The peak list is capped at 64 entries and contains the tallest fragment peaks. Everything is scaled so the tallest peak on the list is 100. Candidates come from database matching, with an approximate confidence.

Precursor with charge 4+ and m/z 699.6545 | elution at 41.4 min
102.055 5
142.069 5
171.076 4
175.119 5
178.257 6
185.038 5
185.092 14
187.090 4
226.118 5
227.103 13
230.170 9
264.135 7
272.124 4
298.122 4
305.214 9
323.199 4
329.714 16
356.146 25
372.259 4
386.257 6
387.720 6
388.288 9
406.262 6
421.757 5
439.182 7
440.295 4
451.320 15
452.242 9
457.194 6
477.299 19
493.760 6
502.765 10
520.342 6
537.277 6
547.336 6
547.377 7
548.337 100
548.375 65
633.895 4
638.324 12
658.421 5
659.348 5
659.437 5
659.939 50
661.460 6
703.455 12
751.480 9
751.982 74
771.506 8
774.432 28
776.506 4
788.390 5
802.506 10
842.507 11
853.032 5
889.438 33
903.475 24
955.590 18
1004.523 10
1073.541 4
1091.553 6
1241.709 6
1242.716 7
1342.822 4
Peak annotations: 548.337: b_3; 751.982: y_8++; 548.375: y_2; 659.939: y_6++; 774.432: b_5; 356.146: internal-PEE; 903.475: b_6; 477.299: b_2; 955.590: internal-PSPQK(tmtpro)I; 451.320: y_1; 185.092: internal-PS; 227.103: internal-PE; 703.455: y_7++; 842.507: internal-PSPQK(tmtpro); 1004.523: b_7; 802.506: y_9++; 305.214: cleaved tag; 771.506: internal-PQK(tmtpro)I; 520.342: a_3; 1091.553: b_8; 661.460: y_3; 457.194: internal-PEET; 406.262: b_1; 226.118: internal-PQ; 853.032: y_10++; 658.421: internal-PQK(tmtpro); 102.055: Imm-E; 1073.541: b_8-H2O; 440.295: y_6+++
First choice: (tmtpro)-TAAPEETSTTPSPQK(tmtpro)IPK(tmtpro), near certain
Modifications: a TMTpro tag on the N-terminus, a TMTpro tag on K15 and a TMTpro tag on K18
Elemental formula: C105[13C]21H210N24[15N]6O39
Calculated mass: 2794.5898 Da
Backbone bonds with an ion: 14 of 17
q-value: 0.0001
Protein: Nascent polypeptide-associated complex subunit alpha, muscle-specific form (Naca, P70670)
Species: Mus musculus
Order taken from the database: P4-E5, P13-K15

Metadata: Sample from Mus musculus. Recorded for this sample: material: heart. Enzyme used for proteolysis: trypsin. Which instrument and fragmentation? Orbitrap Fusion Lumos and HCD.